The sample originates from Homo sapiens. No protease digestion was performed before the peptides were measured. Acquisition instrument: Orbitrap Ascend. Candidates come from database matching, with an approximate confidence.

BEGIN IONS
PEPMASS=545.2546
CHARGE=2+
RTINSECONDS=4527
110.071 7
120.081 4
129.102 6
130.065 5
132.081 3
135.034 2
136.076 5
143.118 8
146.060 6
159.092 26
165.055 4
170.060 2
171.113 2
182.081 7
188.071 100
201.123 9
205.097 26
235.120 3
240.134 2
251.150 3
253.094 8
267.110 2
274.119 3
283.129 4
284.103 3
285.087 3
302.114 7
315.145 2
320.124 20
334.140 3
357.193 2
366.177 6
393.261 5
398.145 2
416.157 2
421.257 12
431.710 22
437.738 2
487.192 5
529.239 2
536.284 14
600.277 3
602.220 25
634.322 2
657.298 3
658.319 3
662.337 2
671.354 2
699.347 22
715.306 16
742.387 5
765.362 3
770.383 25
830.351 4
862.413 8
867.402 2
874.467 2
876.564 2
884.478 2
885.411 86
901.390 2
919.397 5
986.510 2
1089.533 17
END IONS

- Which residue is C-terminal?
  It is tryptophan (W).

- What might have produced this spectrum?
  AVIHDYADW
ID confidence: 99%

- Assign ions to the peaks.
  205.097: y(1) | 320.124: y(2) | 919.397: y(7) | 171.113: b(2) | 421.257: b(4) | 536.284: b(5) | 699.347: b(6) | 770.383: b(7) | 885.411: b(8) | 302.114: y(2)-H2O | 901.390: y(7)-H2O | 867.402: b(8)-H2O | 143.118: a(2) | 393.261: a(4) | 671.354: a(6) | 742.387: a(7) | 251.150: internal IH | 253.094: internal HD | 366.177: internal IHD | 416.157: internal HDY | 487.192: internal HDYA | 529.239: internal IHDY | 110.071: immonium H | 136.076: immonium Y | 159.092: immonium W